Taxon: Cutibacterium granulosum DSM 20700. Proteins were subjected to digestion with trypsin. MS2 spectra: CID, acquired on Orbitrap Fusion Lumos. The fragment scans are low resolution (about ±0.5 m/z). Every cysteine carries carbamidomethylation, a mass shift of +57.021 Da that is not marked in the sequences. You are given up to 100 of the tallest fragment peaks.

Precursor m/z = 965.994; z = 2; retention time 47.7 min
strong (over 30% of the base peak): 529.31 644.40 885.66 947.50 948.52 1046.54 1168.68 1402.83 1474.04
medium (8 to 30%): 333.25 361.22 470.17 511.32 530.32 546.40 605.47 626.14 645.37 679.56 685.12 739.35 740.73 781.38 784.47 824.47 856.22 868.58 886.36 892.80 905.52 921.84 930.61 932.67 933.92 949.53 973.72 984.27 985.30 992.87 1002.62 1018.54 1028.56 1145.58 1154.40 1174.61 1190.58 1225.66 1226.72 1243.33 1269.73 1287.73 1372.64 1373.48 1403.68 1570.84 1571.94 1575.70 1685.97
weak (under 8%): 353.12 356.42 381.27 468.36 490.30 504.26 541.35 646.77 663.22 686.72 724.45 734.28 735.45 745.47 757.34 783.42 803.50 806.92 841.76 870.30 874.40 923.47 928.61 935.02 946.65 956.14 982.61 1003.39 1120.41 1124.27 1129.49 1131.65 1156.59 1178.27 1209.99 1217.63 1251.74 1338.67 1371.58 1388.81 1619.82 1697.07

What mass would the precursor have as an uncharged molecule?
That works out to 1929.973 Da: (m/z − 1.00728) × 2.

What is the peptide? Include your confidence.
IAVSSTM[Oxidation]GPSVQIDPADVK
Conf.: 99%

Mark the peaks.
- y5+, 529.31
- b14+, 1402.83
- y8+, 885.66
- y6+, 644.40
- b11+, 1046.54
- y11+, 1168.68
- b10+, 947.50
- b14+ 13C, 1403.68
- b13-H2O+, 1269.73
- b11-H2O+, 1028.56
- b13+, 1287.73
- b17+, 1685.97
- b16+, 1570.84
- y5-H2O+, 511.32
- y5+ 13C, 530.32
- y13+, 1372.64
- y3+, 361.22
- y12+, 1225.66
- y8-NH3+, 868.58
- y6+ 13C, 645.37
- b16+ 13C, 1571.94
- y13+ 13C, 1373.48
- a11+, 1018.54
- b12+, 1174.61
- y16++, 824.47
- b8-H2O+, 745.47
- y7+, 757.34
- b12-H2O+, 1156.59
- a8+, 735.45
- b6-H2O+, 541.35

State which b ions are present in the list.
b10, b11, b12, b13, b14, b16 and b17.

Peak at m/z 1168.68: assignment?
The annotation at m/z 1168.68 is y11+, which stands for the last 11 residues (PSVQIDPADVK), charge 1+.